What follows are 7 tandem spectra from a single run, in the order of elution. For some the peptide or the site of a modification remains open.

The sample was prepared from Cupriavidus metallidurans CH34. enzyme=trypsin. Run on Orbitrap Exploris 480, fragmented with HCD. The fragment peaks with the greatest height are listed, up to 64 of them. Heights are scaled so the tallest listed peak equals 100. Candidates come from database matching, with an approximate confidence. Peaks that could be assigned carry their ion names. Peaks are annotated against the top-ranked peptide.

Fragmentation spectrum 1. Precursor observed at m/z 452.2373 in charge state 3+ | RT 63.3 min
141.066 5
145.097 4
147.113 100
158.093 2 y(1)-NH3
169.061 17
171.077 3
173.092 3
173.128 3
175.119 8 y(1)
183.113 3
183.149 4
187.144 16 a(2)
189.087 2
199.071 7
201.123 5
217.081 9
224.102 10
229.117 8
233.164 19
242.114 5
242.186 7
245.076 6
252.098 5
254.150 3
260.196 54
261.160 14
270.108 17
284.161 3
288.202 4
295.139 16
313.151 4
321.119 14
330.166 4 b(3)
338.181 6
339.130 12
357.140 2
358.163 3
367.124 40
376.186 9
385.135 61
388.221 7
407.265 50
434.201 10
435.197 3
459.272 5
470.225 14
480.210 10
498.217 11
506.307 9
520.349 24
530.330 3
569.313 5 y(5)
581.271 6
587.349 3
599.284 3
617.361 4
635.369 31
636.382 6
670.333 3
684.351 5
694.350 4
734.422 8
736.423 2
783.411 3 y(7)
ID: TIDELVDHTVGR (prob. 50%)
Neutral mass: 1353.690 Da

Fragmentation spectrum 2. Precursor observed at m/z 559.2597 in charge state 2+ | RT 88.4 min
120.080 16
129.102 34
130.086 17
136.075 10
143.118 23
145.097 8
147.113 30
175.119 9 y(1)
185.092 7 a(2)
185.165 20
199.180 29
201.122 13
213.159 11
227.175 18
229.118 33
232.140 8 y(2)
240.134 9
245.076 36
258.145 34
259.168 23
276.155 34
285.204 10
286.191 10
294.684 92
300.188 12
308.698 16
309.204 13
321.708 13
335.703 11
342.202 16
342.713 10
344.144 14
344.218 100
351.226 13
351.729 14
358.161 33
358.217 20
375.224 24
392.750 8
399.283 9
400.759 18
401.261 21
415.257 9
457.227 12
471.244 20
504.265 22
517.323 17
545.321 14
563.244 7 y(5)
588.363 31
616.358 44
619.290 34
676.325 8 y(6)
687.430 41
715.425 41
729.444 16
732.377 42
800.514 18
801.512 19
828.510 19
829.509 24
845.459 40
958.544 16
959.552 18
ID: DPTQLDTDGR (prob. 55%)
Neutral mass: 1116.505 Da

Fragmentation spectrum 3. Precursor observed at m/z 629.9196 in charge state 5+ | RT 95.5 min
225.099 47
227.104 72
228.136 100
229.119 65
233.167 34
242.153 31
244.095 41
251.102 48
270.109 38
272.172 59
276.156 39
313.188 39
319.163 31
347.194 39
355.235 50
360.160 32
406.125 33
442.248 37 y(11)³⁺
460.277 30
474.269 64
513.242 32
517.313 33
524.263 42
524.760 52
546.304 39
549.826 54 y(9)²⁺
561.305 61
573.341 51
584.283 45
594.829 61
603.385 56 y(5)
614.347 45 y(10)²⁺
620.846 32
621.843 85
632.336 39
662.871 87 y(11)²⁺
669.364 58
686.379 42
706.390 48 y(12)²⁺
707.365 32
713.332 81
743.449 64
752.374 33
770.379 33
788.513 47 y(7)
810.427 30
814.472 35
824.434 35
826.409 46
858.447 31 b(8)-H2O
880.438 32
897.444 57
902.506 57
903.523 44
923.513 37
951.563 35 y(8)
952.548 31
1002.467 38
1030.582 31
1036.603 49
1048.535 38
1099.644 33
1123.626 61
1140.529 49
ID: LKDAGLDYYNHNLDTSPEFYGKIITTR as its M+1 isotope (prob. 90%)
PTMs: none; Chemical formula: C142H214N36O45; Calculated monoisotopic mass: 3143.5564 Da; Neutral mass: 3144.562 Da (M+1 peak)

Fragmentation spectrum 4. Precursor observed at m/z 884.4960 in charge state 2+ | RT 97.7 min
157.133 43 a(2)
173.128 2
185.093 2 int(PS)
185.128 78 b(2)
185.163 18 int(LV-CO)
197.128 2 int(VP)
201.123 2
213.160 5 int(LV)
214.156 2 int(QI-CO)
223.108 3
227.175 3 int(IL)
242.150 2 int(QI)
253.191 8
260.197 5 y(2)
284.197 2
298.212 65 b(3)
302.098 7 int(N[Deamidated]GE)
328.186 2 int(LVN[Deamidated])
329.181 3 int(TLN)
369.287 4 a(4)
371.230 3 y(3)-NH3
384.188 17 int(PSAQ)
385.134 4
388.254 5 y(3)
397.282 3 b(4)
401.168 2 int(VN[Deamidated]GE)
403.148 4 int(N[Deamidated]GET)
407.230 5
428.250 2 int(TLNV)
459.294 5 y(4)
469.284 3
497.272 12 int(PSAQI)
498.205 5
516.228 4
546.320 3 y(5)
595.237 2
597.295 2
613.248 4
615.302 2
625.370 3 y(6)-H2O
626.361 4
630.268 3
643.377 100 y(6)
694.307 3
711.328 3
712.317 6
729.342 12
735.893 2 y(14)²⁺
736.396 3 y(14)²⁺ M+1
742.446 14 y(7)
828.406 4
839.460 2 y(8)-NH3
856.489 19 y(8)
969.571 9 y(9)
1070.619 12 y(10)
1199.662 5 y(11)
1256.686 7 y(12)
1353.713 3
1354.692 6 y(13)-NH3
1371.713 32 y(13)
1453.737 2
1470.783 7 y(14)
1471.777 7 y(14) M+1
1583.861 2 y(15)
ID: AILVN[Deamidated]GETLNVPSAQIK (prob. 99%)
PTMs: deamidation on N5; Chemical formula: C78H134N20O26; Calculated monoisotopic mass: 1766.9778 Da; Neutral mass: 1766.977 Da

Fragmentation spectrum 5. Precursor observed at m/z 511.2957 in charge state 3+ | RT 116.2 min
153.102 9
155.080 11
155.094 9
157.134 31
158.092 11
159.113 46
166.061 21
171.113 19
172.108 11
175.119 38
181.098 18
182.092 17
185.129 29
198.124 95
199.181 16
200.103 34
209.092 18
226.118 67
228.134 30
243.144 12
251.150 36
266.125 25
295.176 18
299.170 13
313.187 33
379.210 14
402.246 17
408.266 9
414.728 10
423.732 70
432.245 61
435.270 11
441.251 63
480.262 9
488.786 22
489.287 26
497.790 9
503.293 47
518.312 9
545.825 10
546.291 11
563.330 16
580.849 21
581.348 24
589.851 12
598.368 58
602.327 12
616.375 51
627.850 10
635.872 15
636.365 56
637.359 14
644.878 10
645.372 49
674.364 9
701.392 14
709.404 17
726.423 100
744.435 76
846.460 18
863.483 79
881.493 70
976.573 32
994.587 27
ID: none found
Neutral mass: 1530.865 Da

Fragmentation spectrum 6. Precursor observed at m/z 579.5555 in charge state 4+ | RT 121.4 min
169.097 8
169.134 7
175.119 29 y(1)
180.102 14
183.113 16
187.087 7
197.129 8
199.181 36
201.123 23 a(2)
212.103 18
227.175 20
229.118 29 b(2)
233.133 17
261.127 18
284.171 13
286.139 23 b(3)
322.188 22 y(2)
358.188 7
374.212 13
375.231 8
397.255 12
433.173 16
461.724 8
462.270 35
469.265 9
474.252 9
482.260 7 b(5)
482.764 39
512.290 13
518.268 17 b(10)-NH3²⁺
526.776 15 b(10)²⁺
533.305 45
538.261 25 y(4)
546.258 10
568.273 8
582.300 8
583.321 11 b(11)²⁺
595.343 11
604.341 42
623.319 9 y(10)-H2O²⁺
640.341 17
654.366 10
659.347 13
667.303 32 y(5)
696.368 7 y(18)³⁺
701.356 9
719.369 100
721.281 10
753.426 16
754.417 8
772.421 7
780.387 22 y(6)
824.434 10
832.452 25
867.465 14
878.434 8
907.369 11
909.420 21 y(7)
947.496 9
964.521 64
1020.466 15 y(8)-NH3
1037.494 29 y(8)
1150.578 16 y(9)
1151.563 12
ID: LDGPVRGNGK[Carboxymethyl]IIQELESEFR (prob. 60%)
Neutral mass: 2314.193 Da

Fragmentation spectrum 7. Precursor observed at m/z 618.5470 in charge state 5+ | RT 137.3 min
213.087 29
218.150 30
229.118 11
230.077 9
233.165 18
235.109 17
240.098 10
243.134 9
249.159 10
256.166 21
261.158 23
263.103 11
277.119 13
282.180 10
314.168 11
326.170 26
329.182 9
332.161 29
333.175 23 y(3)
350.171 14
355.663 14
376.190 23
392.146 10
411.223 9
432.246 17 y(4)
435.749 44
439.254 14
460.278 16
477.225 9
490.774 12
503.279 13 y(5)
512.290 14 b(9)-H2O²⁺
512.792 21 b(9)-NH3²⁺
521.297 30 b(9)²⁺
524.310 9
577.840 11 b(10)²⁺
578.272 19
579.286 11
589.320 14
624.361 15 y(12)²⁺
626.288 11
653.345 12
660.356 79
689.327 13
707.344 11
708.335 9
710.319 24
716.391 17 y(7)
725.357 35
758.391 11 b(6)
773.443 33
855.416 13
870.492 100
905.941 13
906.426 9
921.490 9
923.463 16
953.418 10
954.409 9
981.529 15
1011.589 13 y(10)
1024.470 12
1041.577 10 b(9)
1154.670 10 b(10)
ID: QIHLEHLLGLPTPDYLHVPVVVNAVGEK as its M+1 isotope (prob. 90%)
PTMs: none; Chemical formula: C143H227N37O39; Calculated monoisotopic mass: 3086.6917 Da; Neutral mass: 3087.699 Da (M+1 peak)